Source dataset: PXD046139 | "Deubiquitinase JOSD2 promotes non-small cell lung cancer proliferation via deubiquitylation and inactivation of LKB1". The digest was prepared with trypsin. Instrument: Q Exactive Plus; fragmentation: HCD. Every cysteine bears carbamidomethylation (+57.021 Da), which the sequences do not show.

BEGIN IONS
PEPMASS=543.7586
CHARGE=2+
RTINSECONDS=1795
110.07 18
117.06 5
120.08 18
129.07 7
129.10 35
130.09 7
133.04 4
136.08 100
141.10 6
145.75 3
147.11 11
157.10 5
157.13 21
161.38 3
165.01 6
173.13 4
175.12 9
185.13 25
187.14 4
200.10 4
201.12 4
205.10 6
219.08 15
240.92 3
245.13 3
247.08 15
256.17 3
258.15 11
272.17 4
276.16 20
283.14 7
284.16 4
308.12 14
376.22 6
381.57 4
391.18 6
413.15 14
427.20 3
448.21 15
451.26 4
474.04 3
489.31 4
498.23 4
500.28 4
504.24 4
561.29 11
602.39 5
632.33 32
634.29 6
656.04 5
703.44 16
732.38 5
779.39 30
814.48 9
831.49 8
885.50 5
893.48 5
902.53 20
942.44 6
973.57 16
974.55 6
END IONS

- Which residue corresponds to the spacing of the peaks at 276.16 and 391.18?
  The separation is 115.02, consistent with asparagine (N) with deamidation at residue mass 115.03.

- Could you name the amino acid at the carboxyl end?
  That is lysine (K).

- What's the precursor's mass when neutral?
  M = (m/z − 1.00728) × 2 = 1085.503 Da.

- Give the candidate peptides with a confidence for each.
  SGYFALGN(deam)EK - confident

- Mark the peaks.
  147.11 → y1
276.16 → y2
391.18 → y3
448.21 → y4
561.29 → y5
632.33 → y6
779.39 → y7
942.44 → y8
308.12 → b3
129.10 → y1-H2O
130.09 → y1-NH3
258.15 → y2-H2O
117.06 → a2
157.13 → int. AL-CO
185.13 → int. AL
120.08 → imm. F
136.08 → imm. Y